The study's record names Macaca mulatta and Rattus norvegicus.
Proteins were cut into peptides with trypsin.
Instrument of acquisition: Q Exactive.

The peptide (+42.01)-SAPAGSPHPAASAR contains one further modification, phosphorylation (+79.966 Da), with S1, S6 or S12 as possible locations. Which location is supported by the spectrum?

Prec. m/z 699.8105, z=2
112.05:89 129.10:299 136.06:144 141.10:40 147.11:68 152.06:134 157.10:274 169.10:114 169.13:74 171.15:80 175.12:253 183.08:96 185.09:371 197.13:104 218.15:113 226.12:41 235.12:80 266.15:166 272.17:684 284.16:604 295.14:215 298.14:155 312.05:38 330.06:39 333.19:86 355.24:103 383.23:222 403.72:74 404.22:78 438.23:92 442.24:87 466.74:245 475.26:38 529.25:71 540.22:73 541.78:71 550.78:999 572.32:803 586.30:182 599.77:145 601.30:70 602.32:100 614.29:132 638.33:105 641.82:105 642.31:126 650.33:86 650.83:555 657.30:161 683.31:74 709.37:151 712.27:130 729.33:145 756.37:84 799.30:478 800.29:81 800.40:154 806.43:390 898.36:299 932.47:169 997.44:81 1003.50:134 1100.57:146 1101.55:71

When tested against b3 at 298.14 and y12 2+ at 599.77, the placement at S6 holds and the placement at S1 does not. S6 accounts for y6 at 572.32, y7 at 709.37 and y8 at 806.43, which S12 cannot do. Site = S6; peptide = (+42.01)-SAPAGS(+79.97)PHPAASAR.

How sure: 99%
Annotated peaks: {"int AP-CO": 141.10, "int AP": 169.10, "y1": 175.12, "b2-H2O": 183.08, "int PAG": 226.12, "int PH": 235.12, "b3": 298.14, "y3": 333.19, "y8 2+": 403.72, "y4": 404.22, "y9-H3PO4 2+": 438.23, "y10-H3PO4 2+": 466.74, "y5": 475.26, "y12-H3PO4 2+": 550.78, "y6": 572.32, "y13-H3PO4 2+": 586.30, "y12 2+": 599.77, "prec-H3PO4 2+": 650.83, "y7": 709.37, "b8-H3PO4": 729.33, "y8": 806.43, "y10-H3PO4": 932.47, "y11-H3PO4": 1003.50, "y12-H3PO4": 1100.57}